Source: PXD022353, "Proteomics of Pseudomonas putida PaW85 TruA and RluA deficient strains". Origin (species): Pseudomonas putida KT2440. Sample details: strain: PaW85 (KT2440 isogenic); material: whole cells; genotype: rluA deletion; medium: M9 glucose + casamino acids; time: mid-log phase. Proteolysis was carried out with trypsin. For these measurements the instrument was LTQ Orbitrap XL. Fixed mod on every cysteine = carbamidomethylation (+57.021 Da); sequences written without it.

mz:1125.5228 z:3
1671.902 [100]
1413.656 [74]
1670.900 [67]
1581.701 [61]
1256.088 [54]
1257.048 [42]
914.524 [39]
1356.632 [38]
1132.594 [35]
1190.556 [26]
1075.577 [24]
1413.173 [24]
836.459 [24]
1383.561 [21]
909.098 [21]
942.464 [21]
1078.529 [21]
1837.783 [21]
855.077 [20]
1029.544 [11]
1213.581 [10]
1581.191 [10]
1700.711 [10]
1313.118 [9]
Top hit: VLDGYDSLMTTNLLHGFLWQNGEAMNYDR selected as M+1
Est. probability: 0.45
Observed mass: 3373.547 Da (M+1 peak)
Marked peaks: 1383.56 y(11) | 1700.71 y(14) | 1837.78 y(15) | 1190.56 y(20)^2 | 1256.09 y(21)^2 | 1413.66 y(24)^2 | 1581.19 y(27)^2 | 1581.70 y(27)^2 M+1